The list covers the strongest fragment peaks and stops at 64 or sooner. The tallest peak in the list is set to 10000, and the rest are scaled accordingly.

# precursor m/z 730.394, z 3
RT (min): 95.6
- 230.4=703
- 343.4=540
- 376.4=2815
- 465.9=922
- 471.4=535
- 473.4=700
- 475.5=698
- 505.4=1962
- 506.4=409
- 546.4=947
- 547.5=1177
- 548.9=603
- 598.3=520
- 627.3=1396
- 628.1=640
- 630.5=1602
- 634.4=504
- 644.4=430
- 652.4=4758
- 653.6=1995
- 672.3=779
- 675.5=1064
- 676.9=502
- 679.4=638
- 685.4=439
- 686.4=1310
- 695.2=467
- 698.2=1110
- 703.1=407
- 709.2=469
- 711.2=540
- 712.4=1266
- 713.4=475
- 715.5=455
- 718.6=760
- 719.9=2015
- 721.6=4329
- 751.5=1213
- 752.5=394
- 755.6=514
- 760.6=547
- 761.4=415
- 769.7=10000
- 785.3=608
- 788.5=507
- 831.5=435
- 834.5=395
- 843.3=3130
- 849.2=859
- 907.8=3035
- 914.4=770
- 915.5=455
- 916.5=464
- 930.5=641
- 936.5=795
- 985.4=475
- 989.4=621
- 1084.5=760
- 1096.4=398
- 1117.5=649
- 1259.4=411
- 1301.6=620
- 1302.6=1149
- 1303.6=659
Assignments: [(505.4, "y2 +EK(+229.16)"), (652.4, "y3 +F"), (751.5, "y4 +V"), (936.5, "y6 +GQ"), (548.9, "y7^2 +C(+57.02)"), (630.5, "y8^2 +Y"), (916.5, "y14^2"), (718.6, "b5"), (831.5, "b6 +I"), (930.5, "b7 +V"), (465.9, "b7^2"), (547.5, "b8^2 +Y"), (627.3, "b9^2 +C(+57.02)"), (719.9, "b11^2 +GQ"), (769.7, "b12^2 +V"), (843.3, "b13^2 +F"), (907.8, "b14^2 +E"), (634.4, "y3-H2O"), (376.4, "y1 or y4^2"), (506.4, "y2 iso1"), (653.6, "y3 iso1"), (752.5, "y4 iso1")]
Candidates, best first:
* K(+229.16)SSGEIVYC(+57.02)GQVFEK(+229.16) (high)
* (+229.16)-KSSGEIVYC(+57.02)GQVFEK(+229.16) (very low)
Same sequence; the site is what is uncertain.
Modifications: a TMT 6/10/11-plex tag on K1, carbamidomethylation on C9 and a TMT 6/10/11-plex tag on K15
Calculated mass: 2188.1604 Da
Explained intensity: 57%
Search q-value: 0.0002
Protein: Large ribosomal subunit protein eL20 (Rpl18a, P62717)
Organism: Mus musculus
Observed mass: 2188.160 Da
Residues whose order the peaks leave open: S2-E5, G10-Q11

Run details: The sample analysed here came from Mus musculus. The digestion used trypsin. The fragmentation method was CID, and the measurements were made on Orbitrap Fusion. Fragment m/z values are accurate only to about 0.5.